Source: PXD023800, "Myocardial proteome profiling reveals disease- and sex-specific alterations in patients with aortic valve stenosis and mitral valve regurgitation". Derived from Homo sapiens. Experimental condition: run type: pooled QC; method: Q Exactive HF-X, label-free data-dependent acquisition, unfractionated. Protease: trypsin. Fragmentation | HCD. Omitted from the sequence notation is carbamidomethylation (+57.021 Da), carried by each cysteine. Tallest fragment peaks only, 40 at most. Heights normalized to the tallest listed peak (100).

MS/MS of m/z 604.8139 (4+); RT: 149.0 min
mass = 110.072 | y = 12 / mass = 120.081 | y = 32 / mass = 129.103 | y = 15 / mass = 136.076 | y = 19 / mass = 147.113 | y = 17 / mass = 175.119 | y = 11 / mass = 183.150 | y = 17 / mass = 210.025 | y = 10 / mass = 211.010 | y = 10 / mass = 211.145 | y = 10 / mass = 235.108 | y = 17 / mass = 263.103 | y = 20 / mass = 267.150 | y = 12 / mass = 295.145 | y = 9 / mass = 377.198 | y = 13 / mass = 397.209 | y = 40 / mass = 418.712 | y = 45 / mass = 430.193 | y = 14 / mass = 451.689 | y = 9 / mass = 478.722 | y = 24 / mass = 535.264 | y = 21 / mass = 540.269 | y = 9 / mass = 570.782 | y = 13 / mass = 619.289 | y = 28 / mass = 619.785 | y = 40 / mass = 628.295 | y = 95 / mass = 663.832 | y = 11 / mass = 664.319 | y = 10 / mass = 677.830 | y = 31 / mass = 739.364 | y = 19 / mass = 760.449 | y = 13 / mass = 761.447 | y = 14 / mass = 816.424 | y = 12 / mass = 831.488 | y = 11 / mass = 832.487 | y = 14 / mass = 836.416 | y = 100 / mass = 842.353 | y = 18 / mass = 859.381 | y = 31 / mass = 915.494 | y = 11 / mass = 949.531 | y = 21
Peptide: QGHHGDVGAPIADVILPGAAYTEK
Estimated probability: 90%
Modifications: none | Formula: C107H166N30O34 | Intensity explained: 72% | Source protein: NADH-ubiquinone oxidoreductase 75 kDa subunit, mitochondrial (NDUFS1, P28331) | Taxon: Homo sapiens | Order not shown by the fragments: Q1-A9, G18-A20, Y21-E23
What each peak is:
mass = 110.072 | y = 12 | assignment = imm(H) / mass = 120.081 | y = 32 | assignment = unknown / mass = 129.103 | y = 15 | assignment = y1-H2O / mass = 136.076 | y = 19 | assignment = imm(Y) / mass = 147.113 | y = 17 | assignment = y1 / mass = 175.119 | y = 11 | assignment = unknown / mass = 183.150 | y = 17 | assignment = int PI-CO / mass = 210.025 | y = 10 | assignment = unknown / mass = 211.010 | y = 10 | assignment = unknown / mass = 211.145 | y = 10 | assignment = int PI / mass = 235.108 | y = 17 | assignment = int AY / mass = 263.103 | y = 20 | assignment = unknown / mass = 267.150 | y = 12 | assignment = unknown / mass = 295.145 | y = 9 | assignment = unknown / mass = 377.198 | y = 13 | assignment = unknown / mass = 397.209 | y = 40 | assignment = int PIAD / mass = 418.712 | y = 45 | assignment = y8(2+) / mass = 430.193 | y = 14 | assignment = b9(2+) / mass = 451.689 | y = 9 | assignment = unknown / mass = 478.722 | y = 24 | assignment = b10(2+) / mass = 535.264 | y = 21 | assignment = b11(2+) / mass = 540.269 | y = 9 | assignment = y4 / mass = 570.782 | y = 13 | assignment = b12(2+) / mass = 619.289 | y = 28 | assignment = b13-H2O(2+) / mass = 619.785 | y = 40 | assignment = b13-NH3(2+) / mass = 628.295 | y = 95 | assignment = b13(2+) / mass = 663.832 | y = 11 | assignment = unknown / mass = 664.319 | y = 10 | assignment = unknown / mass = 677.830 | y = 31 | assignment = b14(2+) / mass = 739.364 | y = 19 | assignment = y7 / mass = 760.449 | y = 13 | assignment = unknown / mass = 761.447 | y = 14 | assignment = unknown / mass = 816.424 | y = 12 | assignment = unknown / mass = 831.488 | y = 11 | assignment = unknown / mass = 832.487 | y = 14 | assignment = unknown / mass = 836.416 | y = 100 | assignment = y8 / mass = 842.353 | y = 18 | assignment = b9-NH3 / mass = 859.381 | y = 31 | assignment = b9 / mass = 915.494 | y = 11 | assignment = unknown / mass = 949.531 | y = 21 | assignment = unknown